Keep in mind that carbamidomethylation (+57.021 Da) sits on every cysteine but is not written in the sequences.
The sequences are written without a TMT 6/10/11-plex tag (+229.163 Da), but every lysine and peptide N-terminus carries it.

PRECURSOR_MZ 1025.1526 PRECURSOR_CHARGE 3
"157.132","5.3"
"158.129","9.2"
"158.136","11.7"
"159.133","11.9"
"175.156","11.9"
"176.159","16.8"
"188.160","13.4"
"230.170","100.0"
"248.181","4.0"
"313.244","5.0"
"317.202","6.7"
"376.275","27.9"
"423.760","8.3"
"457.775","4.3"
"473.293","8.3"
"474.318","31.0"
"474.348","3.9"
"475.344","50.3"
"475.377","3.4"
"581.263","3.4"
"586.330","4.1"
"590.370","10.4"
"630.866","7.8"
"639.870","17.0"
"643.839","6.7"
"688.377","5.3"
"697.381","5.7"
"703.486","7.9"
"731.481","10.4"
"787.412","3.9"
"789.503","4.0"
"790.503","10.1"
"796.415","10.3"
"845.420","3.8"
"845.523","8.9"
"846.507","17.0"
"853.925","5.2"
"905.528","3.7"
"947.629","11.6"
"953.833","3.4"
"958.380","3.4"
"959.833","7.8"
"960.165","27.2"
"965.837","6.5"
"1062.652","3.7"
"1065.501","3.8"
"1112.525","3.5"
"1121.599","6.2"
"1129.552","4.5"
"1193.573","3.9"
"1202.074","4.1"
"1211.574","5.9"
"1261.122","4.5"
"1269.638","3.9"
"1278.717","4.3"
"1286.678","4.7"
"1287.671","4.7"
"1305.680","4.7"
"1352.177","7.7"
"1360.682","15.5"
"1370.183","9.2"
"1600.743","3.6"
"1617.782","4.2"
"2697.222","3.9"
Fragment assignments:
y1 +K: 376.28
y2 +V: 475.34
y3 +D: 590.37
y4 +K: 947.63
y4++: 474.32
y5 +D: 1062.65
y7++ +SE: 639.87
y8++ +D: 697.38
b1 +S: 317.20
b3 +GK: 731.48
b4 +N: 845.52
y7-H2O++: 630.87
y8-H2O++: 688.38
y10-H3PO4++: 796.42
y11-H3PO4++: 853.93
b5-H3PO4++: 457.78
b7-H3PO4++: 586.33
b8-H3PO4: 1286.68
b8-H3PO4++: 643.84
a3: 703.49
intact tag: 230.17
b8-H3PO4 isotope: 1287.67
Peptide: SGKNS(ph)QEDS(ph)EDSEDKDVK
Confidence in the match: possible, 60%
Also possible: SGKNS(ph)QEDSEDS(ph)EDKDVK, unlikely, 35%
The peaks do not settle the modification site.
Neutral mass: 3072.436 Da

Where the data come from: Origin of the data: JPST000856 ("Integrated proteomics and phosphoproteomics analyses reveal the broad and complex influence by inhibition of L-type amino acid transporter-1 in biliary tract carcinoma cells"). The biological source of the sample is Homo sapiens. Conditions of this sample: strain: KKU-213; material: biliary tract cancer cells; extract: IMAC phosphopeptide enrichment. Peptides were produced with trypsin as the protease. Data were collected on Q Exactive.